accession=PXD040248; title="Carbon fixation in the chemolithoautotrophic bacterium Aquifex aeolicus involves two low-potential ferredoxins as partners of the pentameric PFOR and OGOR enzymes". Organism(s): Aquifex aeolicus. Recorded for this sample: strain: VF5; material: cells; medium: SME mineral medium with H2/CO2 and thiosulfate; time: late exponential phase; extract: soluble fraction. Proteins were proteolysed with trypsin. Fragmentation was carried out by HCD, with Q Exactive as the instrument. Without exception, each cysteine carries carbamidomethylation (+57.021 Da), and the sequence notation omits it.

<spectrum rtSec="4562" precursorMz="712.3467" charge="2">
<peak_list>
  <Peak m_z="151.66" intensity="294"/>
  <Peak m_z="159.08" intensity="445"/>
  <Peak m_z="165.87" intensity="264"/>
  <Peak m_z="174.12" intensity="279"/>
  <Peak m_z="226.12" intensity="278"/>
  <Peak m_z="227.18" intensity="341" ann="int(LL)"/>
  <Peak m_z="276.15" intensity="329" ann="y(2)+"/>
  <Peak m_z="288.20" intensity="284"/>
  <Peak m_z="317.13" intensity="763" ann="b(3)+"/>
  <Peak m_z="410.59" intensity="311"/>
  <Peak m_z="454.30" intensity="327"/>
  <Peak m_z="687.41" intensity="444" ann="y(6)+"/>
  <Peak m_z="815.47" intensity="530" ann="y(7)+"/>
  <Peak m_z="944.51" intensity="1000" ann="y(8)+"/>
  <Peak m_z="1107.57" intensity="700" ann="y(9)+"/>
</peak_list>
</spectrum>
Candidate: VGCYEQANLLEK (prob. 90%)
Modifications: only the fixed ones
Chemical formula: C61H98N16O21S
Calculated monoisotopic mass: 1422.6813 Da
Mass error: -1.7 ppm
Intensity explained: 62%
Species: Aquifex aeolicus
Neutral mass: 1422.679 Da